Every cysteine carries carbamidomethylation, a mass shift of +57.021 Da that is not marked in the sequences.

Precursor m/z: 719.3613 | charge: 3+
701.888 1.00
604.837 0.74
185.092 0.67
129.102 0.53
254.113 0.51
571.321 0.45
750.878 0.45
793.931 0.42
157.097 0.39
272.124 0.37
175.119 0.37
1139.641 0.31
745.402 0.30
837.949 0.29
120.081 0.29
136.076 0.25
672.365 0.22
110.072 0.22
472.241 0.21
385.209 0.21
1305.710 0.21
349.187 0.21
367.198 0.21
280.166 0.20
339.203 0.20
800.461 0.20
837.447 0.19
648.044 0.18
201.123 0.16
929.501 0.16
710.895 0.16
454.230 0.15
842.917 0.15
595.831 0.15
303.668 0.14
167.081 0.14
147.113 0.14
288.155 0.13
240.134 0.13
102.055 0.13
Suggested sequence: SPSLSPSPPS(ph)PLEKTPLGER - firm
Modified residues: phosphorylation on S10
Error: +2.7 ppm
Explained intensity: 76%
Bond coverage: 11 of 19
Protein: Microtubule-associated protein 1B (MAP1B, P46821)
Position in protein: 1256-1275
Organism: Homo sapiens
Stretches of unproven order: S1-P2, P6-S7, P8-S10, P11-L12, P16-E19
Fragment assignments:
y1 175.119
y5 571.321
y6 672.365
y7 800.461
y8 929.501
y10 1139.641
y13^2 750.878
y15^2 842.917
b2 185.092
b3 272.124
b4 385.209
b5 472.241
y11-H3PO4^2 604.837
y12-H3PO4 1305.710
y13-H3PO4^2 701.888
y14-H3PO4^2 745.402
y15-H3PO4^2 793.931
y16-H3PO4^2 837.447
b2-H2O 167.081
b3-H2O 254.113
b4-H2O 367.198
b5-H2O 454.230
a2 157.097
int(SL) 201.123
int(SLS) 288.155
imm(E) 102.055
y16-H3PO4^2 M+1 837.949

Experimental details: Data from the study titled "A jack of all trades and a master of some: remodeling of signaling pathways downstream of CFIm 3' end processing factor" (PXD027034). The analysed material came from Homo sapiens. Sample details: material: cultured cells (cell line). Instrument used: Q Exactive HF.